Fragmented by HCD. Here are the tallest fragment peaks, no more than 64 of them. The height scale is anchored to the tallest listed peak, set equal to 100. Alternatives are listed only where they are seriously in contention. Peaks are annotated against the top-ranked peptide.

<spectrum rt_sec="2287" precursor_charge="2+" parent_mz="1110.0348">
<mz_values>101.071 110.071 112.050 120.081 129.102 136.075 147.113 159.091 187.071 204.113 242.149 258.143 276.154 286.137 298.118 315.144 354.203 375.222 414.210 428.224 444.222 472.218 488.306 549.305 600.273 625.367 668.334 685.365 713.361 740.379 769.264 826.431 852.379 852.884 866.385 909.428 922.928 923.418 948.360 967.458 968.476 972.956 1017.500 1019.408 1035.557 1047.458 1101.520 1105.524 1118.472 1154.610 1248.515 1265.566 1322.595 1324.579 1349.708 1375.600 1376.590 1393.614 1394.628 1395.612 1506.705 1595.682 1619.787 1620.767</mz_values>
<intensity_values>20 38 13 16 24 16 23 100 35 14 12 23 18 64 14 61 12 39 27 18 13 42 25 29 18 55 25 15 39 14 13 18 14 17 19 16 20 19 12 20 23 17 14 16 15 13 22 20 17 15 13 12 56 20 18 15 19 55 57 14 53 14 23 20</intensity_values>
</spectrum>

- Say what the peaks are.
  159.091	Imm-W
286.137	b3
315.144	int. WQ
1394.628	y12 isotope
1322.595	y11
1393.614	y12
625.367	y5
1506.705	y13
472.218	b4
713.361	b6
375.222	y3
110.071	Imm-H
187.071	b2
414.210	int. VWQ
488.306	y4
129.102	y1-H2O
968.476	y8
258.143	a3
1619.787	y14
147.113	y1
1101.520	precursor-NH3++
967.458	y16++
101.071	Imm-Q
922.928	b16++
1105.524	y9
1376.590	y12-NH3
866.385	b15++
428.224	int. WQL
600.273	b5
276.154	y2
826.431	b7
685.365	a6
1375.600	y12-H2O
740.379	y6
444.222	a4
242.149	int. QL
1265.566	y10

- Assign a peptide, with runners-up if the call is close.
  GEVWQLLAGC(cam)HNNDHLVEK (very high, 99%)